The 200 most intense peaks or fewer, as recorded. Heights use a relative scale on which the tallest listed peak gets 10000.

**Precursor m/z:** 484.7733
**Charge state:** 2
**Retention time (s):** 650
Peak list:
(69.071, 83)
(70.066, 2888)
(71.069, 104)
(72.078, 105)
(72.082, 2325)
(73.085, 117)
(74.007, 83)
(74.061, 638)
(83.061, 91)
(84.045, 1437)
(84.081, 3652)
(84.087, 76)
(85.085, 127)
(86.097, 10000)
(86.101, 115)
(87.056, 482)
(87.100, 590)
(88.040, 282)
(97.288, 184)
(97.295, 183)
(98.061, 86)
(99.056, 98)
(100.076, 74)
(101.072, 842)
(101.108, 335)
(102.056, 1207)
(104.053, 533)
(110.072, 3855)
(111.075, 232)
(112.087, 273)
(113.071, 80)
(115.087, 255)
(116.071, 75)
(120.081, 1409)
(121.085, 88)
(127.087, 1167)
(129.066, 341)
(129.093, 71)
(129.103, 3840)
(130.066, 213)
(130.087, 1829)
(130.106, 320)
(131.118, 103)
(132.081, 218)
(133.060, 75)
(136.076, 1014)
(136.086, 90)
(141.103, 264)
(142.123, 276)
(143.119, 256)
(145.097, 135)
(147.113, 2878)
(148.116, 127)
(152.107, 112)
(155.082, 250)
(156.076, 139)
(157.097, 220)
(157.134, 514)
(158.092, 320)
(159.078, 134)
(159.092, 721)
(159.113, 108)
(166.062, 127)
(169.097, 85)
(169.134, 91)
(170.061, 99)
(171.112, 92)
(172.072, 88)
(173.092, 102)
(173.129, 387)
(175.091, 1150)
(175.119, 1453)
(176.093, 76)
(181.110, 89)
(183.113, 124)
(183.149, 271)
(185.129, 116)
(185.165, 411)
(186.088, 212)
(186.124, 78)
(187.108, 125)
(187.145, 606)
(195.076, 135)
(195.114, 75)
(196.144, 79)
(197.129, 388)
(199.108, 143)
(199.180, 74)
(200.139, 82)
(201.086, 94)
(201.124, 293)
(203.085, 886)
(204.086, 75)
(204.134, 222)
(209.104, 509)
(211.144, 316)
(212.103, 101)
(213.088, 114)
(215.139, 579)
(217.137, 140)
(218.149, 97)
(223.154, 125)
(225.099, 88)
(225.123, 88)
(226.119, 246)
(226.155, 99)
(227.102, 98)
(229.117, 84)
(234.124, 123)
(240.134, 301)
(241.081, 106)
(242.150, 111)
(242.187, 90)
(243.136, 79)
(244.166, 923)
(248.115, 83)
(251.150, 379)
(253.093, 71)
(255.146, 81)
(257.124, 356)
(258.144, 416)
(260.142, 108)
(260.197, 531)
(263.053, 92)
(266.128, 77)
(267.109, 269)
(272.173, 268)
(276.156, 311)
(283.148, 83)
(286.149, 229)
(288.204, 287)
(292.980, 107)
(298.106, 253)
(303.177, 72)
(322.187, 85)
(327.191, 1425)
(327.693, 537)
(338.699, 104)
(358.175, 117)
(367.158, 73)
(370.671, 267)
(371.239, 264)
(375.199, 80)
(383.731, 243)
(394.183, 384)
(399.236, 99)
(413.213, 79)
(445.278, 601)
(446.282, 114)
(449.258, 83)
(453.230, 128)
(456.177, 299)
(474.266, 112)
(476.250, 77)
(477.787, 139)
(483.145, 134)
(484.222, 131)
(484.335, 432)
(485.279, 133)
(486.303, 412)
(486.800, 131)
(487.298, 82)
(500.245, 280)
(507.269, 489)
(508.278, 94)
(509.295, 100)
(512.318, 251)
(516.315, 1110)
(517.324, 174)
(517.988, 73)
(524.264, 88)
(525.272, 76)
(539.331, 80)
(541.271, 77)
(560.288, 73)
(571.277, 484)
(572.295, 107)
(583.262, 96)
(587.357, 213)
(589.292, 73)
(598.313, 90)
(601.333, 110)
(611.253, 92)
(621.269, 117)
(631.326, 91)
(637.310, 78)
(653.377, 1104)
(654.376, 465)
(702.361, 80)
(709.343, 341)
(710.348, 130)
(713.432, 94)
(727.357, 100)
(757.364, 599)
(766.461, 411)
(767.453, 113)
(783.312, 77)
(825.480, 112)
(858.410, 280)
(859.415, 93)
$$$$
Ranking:
1) AMIHAGQLK [near certain]
Mods: none; Monoisotopic mass: 967.5273 Da; Error: +4.9 ppm; Intensity explained: 51%; Cleavages seen: 7 of 8; Organism: Homo sapiens; Order not shown by the fragments: G6-Q7
Fragment annotation: 147.113 [y1]; 260.197 [y2]; 445.278 [y4]; 516.315 [y5]; 653.377 [y6]; 327.191 [y6^2]; 766.461 [y7]; 383.731 [y7^2]; 449.258 [y8^2]; 203.085 [b2]; 453.230 [b4]; 524.264 [b5]; 709.343 [b7]; 129.103 [y1-H2O]; 130.087 [y1-NH3]; 242.187 [y2-H2O]; 175.091 [a2]; 257.124 [internal AGQ]; 322.187 [internal IHA]; 394.183 [internal HAGQ]; 84.045 [imm. Q-NH3]; 84.081 [imm. K-NH3]; 86.097 [imm. L/I]; 101.072 [imm. Q]; 101.108 [imm. K]; 104.053 [imm. M]; 110.072 [imm. H]; 85.085 [imm. K-NH3 isotope]; 87.100 [imm. L/I isotope]; 111.075 [imm. H isotope]; 130.106 [y1-H2O isotope]; 148.116 [y1 isotope]; 176.093 [a2 isotope]; 204.086 [b2 isotope]; 327.693 [y6^2 isotope]; 446.282 [y4 isotope]; 654.376 [y6 isotope]; 710.348 [b7 isotope]

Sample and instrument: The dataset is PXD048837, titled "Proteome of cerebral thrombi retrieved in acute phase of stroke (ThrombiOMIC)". Organism of origin: Homo sapiens. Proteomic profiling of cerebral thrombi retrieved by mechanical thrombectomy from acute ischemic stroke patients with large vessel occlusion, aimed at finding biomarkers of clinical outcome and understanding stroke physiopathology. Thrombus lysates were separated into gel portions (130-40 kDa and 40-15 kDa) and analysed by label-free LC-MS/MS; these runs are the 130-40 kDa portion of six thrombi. Recorded for this sample: material: cerebral thrombus; clinical group: acute ischemic stroke with large vessel occlusion; treatment: mechanical thrombectomy; extract: gel portion 130-40 kDa, in-gel tryptic digest. Proteins were proteolysed with trypsin. The measurements used Q Exactive as the mass spectrometer and HCD for fragmentation.